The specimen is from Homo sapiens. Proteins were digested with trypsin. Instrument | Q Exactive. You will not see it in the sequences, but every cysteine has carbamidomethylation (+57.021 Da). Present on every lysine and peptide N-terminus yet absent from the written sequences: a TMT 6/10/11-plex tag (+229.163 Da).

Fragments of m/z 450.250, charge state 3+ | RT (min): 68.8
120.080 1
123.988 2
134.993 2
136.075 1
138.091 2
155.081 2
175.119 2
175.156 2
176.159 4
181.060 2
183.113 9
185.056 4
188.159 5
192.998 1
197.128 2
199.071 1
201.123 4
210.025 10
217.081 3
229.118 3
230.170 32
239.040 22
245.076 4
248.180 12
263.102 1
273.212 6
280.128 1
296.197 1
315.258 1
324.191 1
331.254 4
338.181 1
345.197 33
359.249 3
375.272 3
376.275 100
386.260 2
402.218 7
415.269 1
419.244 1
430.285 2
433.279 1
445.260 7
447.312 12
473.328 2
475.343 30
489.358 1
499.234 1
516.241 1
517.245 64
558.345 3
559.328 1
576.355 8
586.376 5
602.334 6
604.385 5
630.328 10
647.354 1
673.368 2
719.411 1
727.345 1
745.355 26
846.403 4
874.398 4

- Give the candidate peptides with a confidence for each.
  N(+0.98)GDLDEVK
Estimated probability: 99%

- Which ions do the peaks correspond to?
  201.123 DL-CO internal
217.081 DE-CO internal
229.118 DL internal
230.170 tag ion
245.076 DE internal
345.197 b1
359.249 y1-NH3
376.275 y1
402.218 b2
475.343 y2
499.234 b3-H2O
517.245 b3
586.376 y3-H2O
602.334 a4
604.385 y3
630.328 b4
719.411 y4
727.345 b5-H2O
745.355 b5
846.403 a6
874.398 b6

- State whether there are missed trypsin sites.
  Zero missed sites.

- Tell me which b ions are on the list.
  b1, b2, b3, b4, b5 and b6.